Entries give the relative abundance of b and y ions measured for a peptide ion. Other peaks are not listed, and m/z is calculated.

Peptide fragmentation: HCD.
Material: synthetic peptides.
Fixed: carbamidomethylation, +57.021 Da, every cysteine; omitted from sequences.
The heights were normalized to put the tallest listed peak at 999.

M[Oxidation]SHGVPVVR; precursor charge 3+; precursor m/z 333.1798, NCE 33
175.119 854 y1
186.570 39 b3²⁺
235.658 373 y4²⁺
274.187 698 y2
372.134 89 b3
373.256 867 y3
429.155 200 b4
470.309 999 y4
528.224 130 b5
626.398 75 y6

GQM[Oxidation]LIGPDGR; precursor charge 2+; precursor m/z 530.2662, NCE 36
175.119 43 y1
186.087 265 b2
232.140 534 y2
333.123 337 b3
347.167 56 y3
444.220 130 y4
446.207 101 b4
501.242 999 y5
559.291 5 b5
614.326 562 y6
727.410 342 y7
874.445 121 y8

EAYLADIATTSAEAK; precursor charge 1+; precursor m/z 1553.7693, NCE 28
347.193 121 y3
364.150 130 b3
477.234 157 b4
505.262 441 y5
548.271 193 b5
606.309 547 y6
663.298 603 b6
707.357 862 y7
776.383 688 b7
778.394 999 y8
847.420 463 b8
891.478 789 y9
948.467 253 b9
1006.505 359 y10
1077.542 375 y11
1336.627 145 b13
1353.690 223 y13

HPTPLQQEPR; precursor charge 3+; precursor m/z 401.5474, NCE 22
175.119 35 y1
217.113 293 b4²⁺
235.119 154 b2
265.140 40 y4²⁺
272.172 454 y2
273.655 142 b5²⁺
329.169 55 y5²⁺
336.167 202 b3
337.685 139 b6²⁺
401.214 423 y3
401.714 49 b7²⁺
433.219 294 b4
466.235 18 b8²⁺
529.273 999 y4
533.288 6 y9²⁺
546.303 672 b5
657.331 290 y5
674.362 120 b6
770.416 5 y6
802.421 26 b7

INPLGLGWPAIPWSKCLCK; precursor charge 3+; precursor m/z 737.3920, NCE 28
147.113 81 y1
228.134 279 b2
307.143 49 y2
325.187 72 b3
438.271 68 b4
495.293 42 b5
539.762 393 y8²⁺
680.349 455 y11²⁺
773.389 113 y12²⁺
795.385 56 y6
801.900 457 y13²⁺
858.442 193 y14²⁺
886.952 821 y15²⁺
943.494 124 y16²⁺
992.021 999 y17²⁺
1078.517 720 y8
1359.691 299 y11

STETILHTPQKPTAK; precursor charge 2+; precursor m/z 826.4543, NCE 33
147.113 92 y1
189.087 122 b2
218.150 117 y2
318.130 106 b3
416.250 999 y4
419.177 355 b4
532.261 211 b5
544.345 133 y5
560.827 155 y10²⁺
617.369 115 y11²⁺
645.345 95 b6
667.893 149 y12²⁺
753.402 83 b14²⁺
769.457 877 y7
782.404 320 b7
870.504 639 y8
883.452 578 b8
1007.563 790 y9
1120.647 405 y10
1236.658 215 b11
1334.779 98 y12

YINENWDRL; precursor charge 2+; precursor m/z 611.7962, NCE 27
132.102 8 y1
277.155 186 b2
288.203 44 y2
391.198 61 b3
403.230 64 y3
473.723 47 y7²⁺
520.240 23 b4
530.265 30 y8²⁺
546.249 18 b8²⁺
589.309 90 y4
634.283 10 b5
703.352 165 y5
820.362 6 b6
832.395 145 y6
946.438 999 y7
1059.522 66 y8

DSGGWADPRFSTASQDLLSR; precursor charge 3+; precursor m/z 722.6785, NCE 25
175.119 17 y1
203.066 35 b2
260.088 8 b3
262.151 11 y2
302.177 15 y5²⁺
317.109 61 b4
366.206 4 y6²⁺
375.235 13 y3
409.722 7 y7²⁺
488.319 35 y4
503.188 68 b5
574.226 31 b6
603.346 41 y5
674.799 4 b13²⁺
689.253 28 b7
718.315 5 b14²⁺
731.405 26 y6
739.392 999 y13²⁺
796.905 93 y14²⁺
818.437 52 y7
832.424 269 y15²⁺
889.474 22 y8
925.463 115 y16²⁺
953.974 77 y17²⁺
982.485 179 y18²⁺
1176.507 7 b11
1224.622 4 y11
1277.555 5 b12